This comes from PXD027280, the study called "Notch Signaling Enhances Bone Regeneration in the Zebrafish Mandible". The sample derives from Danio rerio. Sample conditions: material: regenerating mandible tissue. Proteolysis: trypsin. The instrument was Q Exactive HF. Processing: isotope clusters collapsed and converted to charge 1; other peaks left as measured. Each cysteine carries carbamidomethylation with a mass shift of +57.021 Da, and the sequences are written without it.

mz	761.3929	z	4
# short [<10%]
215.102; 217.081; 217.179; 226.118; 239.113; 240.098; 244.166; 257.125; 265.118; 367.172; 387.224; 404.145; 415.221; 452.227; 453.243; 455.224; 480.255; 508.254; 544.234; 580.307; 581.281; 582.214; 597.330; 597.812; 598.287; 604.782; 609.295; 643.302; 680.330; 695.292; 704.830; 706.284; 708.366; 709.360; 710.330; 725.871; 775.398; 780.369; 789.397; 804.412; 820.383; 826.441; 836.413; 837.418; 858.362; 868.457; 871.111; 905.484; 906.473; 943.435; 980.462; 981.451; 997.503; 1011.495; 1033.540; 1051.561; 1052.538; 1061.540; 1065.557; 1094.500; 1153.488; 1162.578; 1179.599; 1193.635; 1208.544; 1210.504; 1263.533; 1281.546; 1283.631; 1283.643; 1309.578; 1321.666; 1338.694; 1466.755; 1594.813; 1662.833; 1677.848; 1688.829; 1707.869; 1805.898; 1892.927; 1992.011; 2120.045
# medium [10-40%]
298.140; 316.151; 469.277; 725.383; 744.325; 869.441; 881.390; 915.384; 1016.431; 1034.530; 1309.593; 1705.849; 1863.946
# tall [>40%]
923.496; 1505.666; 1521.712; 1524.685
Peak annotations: y2 = 244.17; b3-H2O = 298.14; b3 = 316.15; a4 = 387.22; b4 = 415.22; y8-H2O++ = 453.24; internal QQPT = 455.22; y4 = 469.28; y5-NH3 = 580.31; y5 = 597.33; y6-NH3 = 708.37; y12-H2O++ = 709.36; y6 = 725.38; b14++ = 804.41; y7 = 826.44; b15++ = 868.46; y8-H2O = 905.48; y8-NH3 = 906.47; y8 = 923.50; y9-H2O = 1033.54; y9-NH3 = 1034.53; y9 = 1051.56; y10-NH3 = 1162.58; y10 = 1179.60; b11 = 1283.64; y14 = 1662.83; b16 = 1863.95; b17 = 1992.01; b18 = 2120.05
First choice: VSEVPQQIHHQPVQQQQQPTQQPQPK, 0.99
Precursor mass error: -0.2 ppm | Bond coverage: 14 of 25 | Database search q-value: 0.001